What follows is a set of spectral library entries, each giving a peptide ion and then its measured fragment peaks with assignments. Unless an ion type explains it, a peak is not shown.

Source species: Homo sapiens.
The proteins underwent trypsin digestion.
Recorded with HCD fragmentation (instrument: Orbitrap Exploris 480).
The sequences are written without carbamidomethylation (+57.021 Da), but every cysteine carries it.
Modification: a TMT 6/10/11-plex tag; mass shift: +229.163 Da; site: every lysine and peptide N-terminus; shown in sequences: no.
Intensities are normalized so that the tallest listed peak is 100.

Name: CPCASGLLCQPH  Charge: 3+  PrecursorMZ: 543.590
110.071 41 Imm-H
133.043 15 Imm-C(cam)
156.077 54 y1
230.170 51 cleaved tag
235.119 44 y2-H2O
253.128 92 y2
258.145 9 int. SGL
289.096 10 int. CQ
362.205 13 a1
364.156 18 y3-NH3
390.200 100 b1
541.219 14 y4
619.287 10 a3
647.280 24 b3
654.304 9 y5
718.322 12 b4
805.350 8 b5
862.372 34 b6
Confidence in the match: confident, 99%

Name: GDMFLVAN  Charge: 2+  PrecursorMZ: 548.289
120.081 28 Imm-F
133.061 39 y1
143.118 3 int. VA-CO
171.113 3 int. VA
187.071 18 y2-NH3
204.098 14 y2
230.170 14 cleaved tag
402.219 20 b2
533.258 43 b3
652.333 30 a4
680.328 100 b4
765.415 21 a5
793.412 50 b5
892.482 4 b6
Confidence in the match: confident, 99%

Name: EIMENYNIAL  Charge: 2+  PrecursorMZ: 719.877
132.102 5 y1
136.076 71 Imm-Y
200.140 9 int. NI-CO
203.140 6 y2
226.082 5 int. EN-H2O
228.134 5 int. NI
230.170 26 cleaved tag
244.094 7 int. EN
250.118 4 int. NY-CO
278.114 10 int. NY
359.213 12 b1
444.303 4 a2
472.297 32 b2
603.336 45 b3
704.386 8 a4
732.379 51 b4
818.423 7 a5
846.422 100 b5
981.495 9 a6
1009.489 24 b6
1095.531 8 a7
1106.507 4 b7-NH3
1123.528 31 b7
Confidence in the match: confident, 99%

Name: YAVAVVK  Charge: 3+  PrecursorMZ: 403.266
143.118 6 int. AV-CO
171.112 2 int. AV
230.170 31 cleaved tag
238.178 2 y2^2
359.250 3 y1-NH3
365.241 7 a1
376.276 100 y1
393.233 24 b1
436.277 9 a2
464.270 79 b2
475.344 93 y2
535.344 14 a3
563.339 81 b3
574.413 14 y3
634.376 76 b4
645.452 5 y4
705.452 2 a5
733.446 9 b5
Confidence in the match: confident, 99%